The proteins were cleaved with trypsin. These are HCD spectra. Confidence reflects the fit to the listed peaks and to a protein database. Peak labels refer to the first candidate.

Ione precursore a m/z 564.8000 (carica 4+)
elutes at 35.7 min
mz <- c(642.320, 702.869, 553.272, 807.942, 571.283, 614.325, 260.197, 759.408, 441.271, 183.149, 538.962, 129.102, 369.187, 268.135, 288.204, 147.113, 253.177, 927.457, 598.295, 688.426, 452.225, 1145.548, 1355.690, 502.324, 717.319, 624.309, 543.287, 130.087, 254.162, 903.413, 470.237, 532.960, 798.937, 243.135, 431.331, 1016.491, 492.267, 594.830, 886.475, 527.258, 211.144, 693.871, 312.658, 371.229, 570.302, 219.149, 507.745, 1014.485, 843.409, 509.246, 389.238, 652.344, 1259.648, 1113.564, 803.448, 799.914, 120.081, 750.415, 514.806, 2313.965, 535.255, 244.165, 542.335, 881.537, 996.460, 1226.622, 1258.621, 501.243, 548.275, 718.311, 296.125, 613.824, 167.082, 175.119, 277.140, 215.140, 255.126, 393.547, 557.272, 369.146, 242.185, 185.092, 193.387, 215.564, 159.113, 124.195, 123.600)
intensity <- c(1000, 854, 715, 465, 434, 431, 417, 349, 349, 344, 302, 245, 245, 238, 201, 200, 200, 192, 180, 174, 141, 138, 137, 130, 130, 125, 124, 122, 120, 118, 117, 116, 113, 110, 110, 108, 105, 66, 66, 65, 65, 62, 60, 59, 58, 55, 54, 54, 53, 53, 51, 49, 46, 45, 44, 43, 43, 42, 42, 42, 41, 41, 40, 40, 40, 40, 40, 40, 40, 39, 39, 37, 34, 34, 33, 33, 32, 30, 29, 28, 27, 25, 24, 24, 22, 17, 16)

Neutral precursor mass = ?
Neutral mass: 2255.171 Da; formula: (m/z − 1.00728) × 4.

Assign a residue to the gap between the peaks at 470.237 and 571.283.
The distance between the peaks is 101.046, which fits the residue mass of threonine (T), 101.048.

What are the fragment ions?
129.102 -> y1-H2O | 130.087 -> y1-NH3 | 147.113 -> y1 | 183.149 -> PL-CO internal | 211.144 -> PL internal | 215.140 -> LT internal | 242.185 -> y2-H2O | 243.135 -> LE internal | 254.162 -> b2 | 260.197 -> y2 | 277.140 -> b5-H2O 2+ | 312.658 -> b6-H2O 2+ | 369.187 -> b3 | 371.229 -> y3-H2O | 389.238 -> y3 | 452.225 -> b4-H2O | 470.237 -> b4 | 501.243 -> TDRQ internal | 502.324 -> y4 | 538.962 -> y14 3+ | 543.287 -> a5 | 553.272 -> b5-H2O | 571.283 -> b5 | 594.830 -> y10 2+ | 614.325 -> a6 | 624.309 -> b6-H2O | 642.320 -> b6 | 652.344 -> y11 2+ | 688.426 -> y6 | 693.871 -> y12-H2O 2+ | 702.869 -> y12 2+ | 750.415 -> y13-H2O 2+ | 759.408 -> y13 2+ | 798.937 -> y14-H2O 2+ | 803.448 -> y7 | 807.942 -> y14 2+ | 886.475 -> y8-H2O

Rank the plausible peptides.
RPDTTAPLTDRQTDSVLELK
ID confidence: 99%
Also possible: n/a

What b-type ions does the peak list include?
b2, b3, b4, b5 and b6.

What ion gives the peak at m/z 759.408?
The peak at m/z 759.408 is y13 2+: the last 13 residues (LTDRQTDSVLELK), charge 2+.

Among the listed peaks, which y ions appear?
y1, y2, y3, y4, y6, y7, y10, y11, y12, y13 and y14.